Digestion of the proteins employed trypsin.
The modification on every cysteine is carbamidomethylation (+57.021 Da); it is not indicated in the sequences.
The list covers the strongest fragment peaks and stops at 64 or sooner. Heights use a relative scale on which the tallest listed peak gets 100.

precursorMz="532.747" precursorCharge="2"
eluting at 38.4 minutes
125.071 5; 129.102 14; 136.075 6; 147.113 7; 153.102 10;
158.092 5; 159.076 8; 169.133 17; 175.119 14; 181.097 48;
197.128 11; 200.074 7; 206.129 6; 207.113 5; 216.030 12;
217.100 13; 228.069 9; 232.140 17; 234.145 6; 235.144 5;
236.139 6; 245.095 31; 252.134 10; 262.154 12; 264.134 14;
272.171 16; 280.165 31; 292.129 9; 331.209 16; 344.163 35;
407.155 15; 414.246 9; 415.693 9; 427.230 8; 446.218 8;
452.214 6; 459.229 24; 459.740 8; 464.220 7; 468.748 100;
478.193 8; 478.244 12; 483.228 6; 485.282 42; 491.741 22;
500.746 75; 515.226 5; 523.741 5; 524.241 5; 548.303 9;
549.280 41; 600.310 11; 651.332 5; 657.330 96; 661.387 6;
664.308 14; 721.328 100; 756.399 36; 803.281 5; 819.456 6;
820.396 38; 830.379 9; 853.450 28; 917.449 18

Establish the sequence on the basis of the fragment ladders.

The precursor has m/z 532.747 and charge 2+, which gives a neutral mass of 1063.479 Da.

We read the y series from the C-terminus, starting from water plus a proton (19.018):
y1 175.119: +156.101 = R
y2 232.140: +57.021 = G
y3 331.209: +99.069 = V
y4 478.244: +147.035 = M(+15.99)
y5 549.280: +71.036 = A
y6 664.308: +115.028 = D
y7 721.328: +57.020 = G
y8 820.396: +99.068 = V
y9 917.449: +97.053 = P
From: last y ion; to: whole peptide (MH+); difference: 147.04 = M(+15.99)

The b series is read from the N-terminus and starts from a proton (1.007):
b2 245.095: +244.088 = a gap that fits D + E, or M(+15.99) + P (order open)
b3 344.163: +99.068 = V

M(ox)PVGDAM(ox)VGR is the matched peptide, and its calculated mass is 1063.479 Da.

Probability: 0.99
Labelled peaks: 721.328 -> y7, 657.330 -> y7-CH4SO, 500.746 -> parent-CH4SO(2+), 181.097 -> b2-CH4SO, 485.282 -> y5-CH4SO, 549.280 -> y5, 820.396 -> y8, 756.399 -> y8-CH4SO, 344.163 -> b3, 280.165 -> b3-CH4SO, 245.095 -> b2, 853.450 -> y9-CH4SO, 459.229 -> y9(2+), 917.449 -> y9, 232.140 -> y2, 331.209 -> y3, 175.119 -> y1, 664.308 -> y6, 217.100 -> a2, 478.244 -> y4, 600.310 -> y6-CH4SO, 414.246 -> y4-CH4SO, 427.230 -> y9-CH4SO(2+), 452.214 -> b5-CH4SO, 158.092 -> y1-NH3, 524.241 -> parent-H2O(2+) 13C, 523.741 -> parent-H2O(2+)